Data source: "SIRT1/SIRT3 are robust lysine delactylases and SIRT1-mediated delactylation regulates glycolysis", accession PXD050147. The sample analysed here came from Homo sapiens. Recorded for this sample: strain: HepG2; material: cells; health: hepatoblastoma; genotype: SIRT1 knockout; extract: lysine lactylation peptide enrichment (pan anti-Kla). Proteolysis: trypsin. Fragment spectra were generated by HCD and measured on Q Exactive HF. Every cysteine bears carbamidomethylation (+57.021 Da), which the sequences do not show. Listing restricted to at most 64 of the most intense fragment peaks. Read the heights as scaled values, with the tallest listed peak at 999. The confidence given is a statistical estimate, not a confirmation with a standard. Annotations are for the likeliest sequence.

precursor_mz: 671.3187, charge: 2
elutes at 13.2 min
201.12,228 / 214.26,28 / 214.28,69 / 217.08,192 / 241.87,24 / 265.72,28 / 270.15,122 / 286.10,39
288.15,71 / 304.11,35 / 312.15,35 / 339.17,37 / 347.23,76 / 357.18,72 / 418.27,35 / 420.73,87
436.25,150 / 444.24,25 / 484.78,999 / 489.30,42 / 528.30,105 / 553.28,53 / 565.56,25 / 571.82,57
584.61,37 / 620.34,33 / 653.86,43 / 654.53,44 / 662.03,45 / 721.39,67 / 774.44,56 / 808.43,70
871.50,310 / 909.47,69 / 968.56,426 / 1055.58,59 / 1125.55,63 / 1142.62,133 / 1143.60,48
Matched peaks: 217.08 -> b2, 286.10 -> b3-H2O, 304.11 -> b3, 347.23 -> y2, 418.27 -> y3, 489.30 -> y4, 620.34 -> y5, 721.39 -> y6, 808.43 -> y7, 909.47 -> y8, 1125.55 -> y10
Sequences that fit: {"SESETSTMAAK(+72.02)K": 0.85}
Elemental formula: C53H92N14O24S
Share of listed intensity explained: 17%
Backbone bonds with an ion: 9 of 11
Protein match: Protein ARK2N (ARK2N, Q96B23)
Protein's organism: Homo sapiens
Observed mass: 1340.623 Da